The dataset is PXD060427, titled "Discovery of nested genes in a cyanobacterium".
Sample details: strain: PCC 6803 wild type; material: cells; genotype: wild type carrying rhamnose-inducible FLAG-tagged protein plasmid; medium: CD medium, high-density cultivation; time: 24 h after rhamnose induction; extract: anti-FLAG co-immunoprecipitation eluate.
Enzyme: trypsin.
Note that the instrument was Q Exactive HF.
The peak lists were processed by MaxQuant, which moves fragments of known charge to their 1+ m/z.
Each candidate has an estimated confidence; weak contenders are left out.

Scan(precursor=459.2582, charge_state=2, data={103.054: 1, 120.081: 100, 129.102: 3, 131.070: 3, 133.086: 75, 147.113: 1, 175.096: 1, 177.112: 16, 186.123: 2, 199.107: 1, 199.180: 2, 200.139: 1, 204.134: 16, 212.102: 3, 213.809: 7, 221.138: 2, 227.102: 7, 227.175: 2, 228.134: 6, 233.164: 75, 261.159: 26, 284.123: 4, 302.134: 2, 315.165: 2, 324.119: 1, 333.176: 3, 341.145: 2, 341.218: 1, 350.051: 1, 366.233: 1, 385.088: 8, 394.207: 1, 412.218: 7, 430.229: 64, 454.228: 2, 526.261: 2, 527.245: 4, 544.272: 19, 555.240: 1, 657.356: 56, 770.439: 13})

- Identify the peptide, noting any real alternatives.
  1. FLLNPEGK [99%]

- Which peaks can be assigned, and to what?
  120.081: imm(F), 129.102: y_1-H2O, 147.113: y_1, 186.123: y_2-H2O, 199.107: PE-CO internal, 199.180: LL-CO internal, 200.139: LN-CO internal, 204.134: y_2, 212.102: NP internal, 227.102: PE internal, 227.175: LL internal, 228.134: LN internal, 233.164: a_2, 261.159: b_2, 284.123: PEG internal, 315.165: y_3-H2O, 333.176: y_3, 341.145: NPE internal, 341.218: LLN internal, 412.218: y_4-H2O, 430.229: y_4, 454.228: LNPE internal, 526.261: y_5-H2O, 527.245: y_5-NH3, 544.272: y_5, 657.356: y_6, 770.439: y_7

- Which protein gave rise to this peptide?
  Orange carotenoid-binding protein (slr1963, P74102), residues 290 to 297.